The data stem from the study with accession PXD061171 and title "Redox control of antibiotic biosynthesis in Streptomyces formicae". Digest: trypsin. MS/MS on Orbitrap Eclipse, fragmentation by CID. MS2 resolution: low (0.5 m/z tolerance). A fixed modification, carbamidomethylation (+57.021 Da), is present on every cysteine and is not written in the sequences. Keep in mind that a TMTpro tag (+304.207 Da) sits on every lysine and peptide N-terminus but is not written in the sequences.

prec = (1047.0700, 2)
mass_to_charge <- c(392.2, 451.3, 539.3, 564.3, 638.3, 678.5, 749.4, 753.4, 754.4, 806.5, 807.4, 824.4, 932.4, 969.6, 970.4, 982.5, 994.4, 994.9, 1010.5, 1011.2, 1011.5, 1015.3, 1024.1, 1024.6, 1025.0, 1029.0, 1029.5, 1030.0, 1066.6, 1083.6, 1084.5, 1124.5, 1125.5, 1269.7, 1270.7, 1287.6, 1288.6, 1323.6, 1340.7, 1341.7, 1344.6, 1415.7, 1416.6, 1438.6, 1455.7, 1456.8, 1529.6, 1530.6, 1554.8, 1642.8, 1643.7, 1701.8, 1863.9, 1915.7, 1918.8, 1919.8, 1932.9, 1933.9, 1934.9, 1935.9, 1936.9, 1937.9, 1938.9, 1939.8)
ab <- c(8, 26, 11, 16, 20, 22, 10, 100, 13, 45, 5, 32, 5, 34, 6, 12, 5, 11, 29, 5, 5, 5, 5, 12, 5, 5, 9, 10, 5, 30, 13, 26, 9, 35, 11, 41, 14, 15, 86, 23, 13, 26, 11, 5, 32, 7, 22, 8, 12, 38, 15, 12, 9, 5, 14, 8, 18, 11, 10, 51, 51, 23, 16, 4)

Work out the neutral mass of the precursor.
2092.125 Da = 2 × (m/z − 1.00728).

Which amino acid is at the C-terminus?
Lysine [K].

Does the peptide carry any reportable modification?
No modifications to list.

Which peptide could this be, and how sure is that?
SFVDAWNYGANLK
Reliability: very high
Could also be: none

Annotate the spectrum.
y1+ +K (451.3) | y2+ +L (564.3) | y3+ +N (678.5) | y4+ +A (749.4) | y5+ +G (806.5) | y6+ +Y (969.6) | y7+ +N (1083.6) | y8+ +W (1269.7) | y9+ +A (1340.7) | y10+ +D (1455.7) | y11+ +V (1554.8) | y12+ +F (1701.8) | b1+ +S (392.2) | b2+ +F (539.3) | b3+ +V (638.3) | b4+ +D (753.4) | b5+ +A (824.4) | b6+ +W (1010.5) | b7+ +N (1124.5) | b8+ +Y (1287.6) | b9+ +G (1344.6) | b10+ +A (1415.7) | b11+ +N (1529.6) | b12+ +L (1642.8) | y7-NH3+ (1066.6) | y9-NH3+ (1323.6) | y10-NH3+ (1438.6) | a6+ (982.5) | b4+ isotope (754.4) | y6+ isotope (970.4) | y7+ isotope (1084.5) | b7+ isotope (1125.5) | y8+ isotope (1270.7) | b8+ isotope (1288.6) | y9+ isotope (1341.7) | b10+ isotope (1416.6) | y10+ isotope (1456.8) | b11+ isotope (1530.6) | b12+ isotope (1643.7)

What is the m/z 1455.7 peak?
The ion y10+ gives the peak at m/z 1455.7; it corresponds to the last 10 residues (DAWNYGANLK), charge 1+.

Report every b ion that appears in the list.
b1, b2, b3, b4, b5, b6, b7, b8, b9, b10, b11 and b12.

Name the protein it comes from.
Oligopeptide ABC transporter, periplasmic oligopeptide-binding protein OppA (KY5_5224, A0A291QF59), residues 117 to 129.